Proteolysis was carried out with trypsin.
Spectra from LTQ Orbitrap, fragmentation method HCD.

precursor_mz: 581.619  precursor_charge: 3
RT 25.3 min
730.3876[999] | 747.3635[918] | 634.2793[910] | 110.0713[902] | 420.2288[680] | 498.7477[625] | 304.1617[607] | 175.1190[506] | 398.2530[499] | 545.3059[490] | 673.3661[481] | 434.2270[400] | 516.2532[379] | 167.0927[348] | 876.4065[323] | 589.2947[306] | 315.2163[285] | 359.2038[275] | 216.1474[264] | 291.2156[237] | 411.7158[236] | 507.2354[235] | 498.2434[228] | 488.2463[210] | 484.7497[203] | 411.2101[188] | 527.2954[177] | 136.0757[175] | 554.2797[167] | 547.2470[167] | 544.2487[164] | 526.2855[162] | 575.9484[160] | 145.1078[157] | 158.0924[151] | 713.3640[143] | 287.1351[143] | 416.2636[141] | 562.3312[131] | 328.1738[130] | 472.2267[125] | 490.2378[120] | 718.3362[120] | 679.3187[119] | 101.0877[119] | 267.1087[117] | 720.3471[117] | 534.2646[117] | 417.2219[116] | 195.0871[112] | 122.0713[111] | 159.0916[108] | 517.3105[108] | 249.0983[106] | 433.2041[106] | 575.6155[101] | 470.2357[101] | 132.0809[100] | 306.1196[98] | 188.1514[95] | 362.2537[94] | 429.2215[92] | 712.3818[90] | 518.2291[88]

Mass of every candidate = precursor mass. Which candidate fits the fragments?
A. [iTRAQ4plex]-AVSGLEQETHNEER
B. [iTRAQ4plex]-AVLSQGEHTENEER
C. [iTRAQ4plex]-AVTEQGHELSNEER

C, [iTRAQ4plex]-AVTEQGHELSNEER. Count of matched b and y ions: 7 for A, 7 for B and 17 for C.

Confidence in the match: 99%
Annotated peaks: 175.1190 y1, 304.1617 y2, 433.2041 y3, 547.2470 y4, 634.2793 y5, 747.3635 y6, 876.4065 y7, 507.2354 y8²⁺, 216.1474 b1, 315.2163 b2, 416.2636 b3, 545.3059 b4, 673.3661 b5, 730.3876 b6, 434.2270 b7²⁺, 498.7477 b8²⁺, 720.3471 b12²⁺, 158.0924 y1-NH3, 287.1351 y2-NH3, 398.2530 b3-H2O, 527.2954 b4-H2O, 712.3818 b6-H2O, 713.3640 b6-NH3, 490.2378 b8-NH3²⁺, 188.1514 a1, 517.3105 a4, 575.6155 p-H2O³⁺, 575.9484 p-NH3³⁺, 167.0927 internal GH-CO, 195.0871 internal GH, 249.0983 internal HE-H2O, 267.1087 internal HE, 110.0713 imm H, 145.1078 intact tag